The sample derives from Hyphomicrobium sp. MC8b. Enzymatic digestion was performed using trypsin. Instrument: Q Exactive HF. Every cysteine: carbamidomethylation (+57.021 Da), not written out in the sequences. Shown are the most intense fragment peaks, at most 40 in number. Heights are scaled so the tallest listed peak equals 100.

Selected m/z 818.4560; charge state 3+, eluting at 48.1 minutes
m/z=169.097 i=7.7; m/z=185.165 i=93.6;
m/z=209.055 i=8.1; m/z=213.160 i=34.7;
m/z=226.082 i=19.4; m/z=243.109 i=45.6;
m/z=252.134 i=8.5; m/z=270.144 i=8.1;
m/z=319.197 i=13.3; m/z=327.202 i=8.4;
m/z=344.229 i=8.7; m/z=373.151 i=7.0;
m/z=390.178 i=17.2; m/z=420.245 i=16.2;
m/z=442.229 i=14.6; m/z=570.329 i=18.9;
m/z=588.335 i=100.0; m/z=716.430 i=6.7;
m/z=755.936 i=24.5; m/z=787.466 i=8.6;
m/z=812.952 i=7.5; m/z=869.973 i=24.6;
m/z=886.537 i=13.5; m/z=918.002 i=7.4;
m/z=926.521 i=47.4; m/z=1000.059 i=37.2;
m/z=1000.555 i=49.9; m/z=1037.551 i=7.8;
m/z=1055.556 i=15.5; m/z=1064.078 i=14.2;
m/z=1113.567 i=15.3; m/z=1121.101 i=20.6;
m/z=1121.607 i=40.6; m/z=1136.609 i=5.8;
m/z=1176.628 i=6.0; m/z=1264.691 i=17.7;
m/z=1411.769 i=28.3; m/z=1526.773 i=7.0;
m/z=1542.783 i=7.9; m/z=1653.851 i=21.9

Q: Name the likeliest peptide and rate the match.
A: LVNQFLNNPERIEVAKPATTAK
Assignment confidence: confident

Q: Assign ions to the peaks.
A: 588.335 y6 | 185.165 a2 | 1000.555 y18 2+ iso1 | 926.521 y17 2+ | 243.109 NQ internal | 1121.607 y20 2+ iso1 | 1000.059 y18 2+ | 213.160 b2 | 869.973 y16 2+ | 755.936 y14 2+ | 1121.101 y20 2+ | 570.329 y6-H2O | 390.178 NQF internal | 420.245 y4 | 442.229 PATTA internal | 1064.078 y19 2+ | 886.537 y9 | 319.197 y3 | 787.466 y8 | 252.134 PAT-H2O internal | 327.202 b3 | 270.144 PAT internal | 169.097 PA internal | 812.952 y15 2+ | 918.002 y17-NH3 2+ | 716.430 y7

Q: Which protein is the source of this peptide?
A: DEAD-box ATP-dependent RNA helicase RhpA (SAMN04488557_0951, A0A1I7N0V1, Hyphomicrobium facile), residues 197 to 218.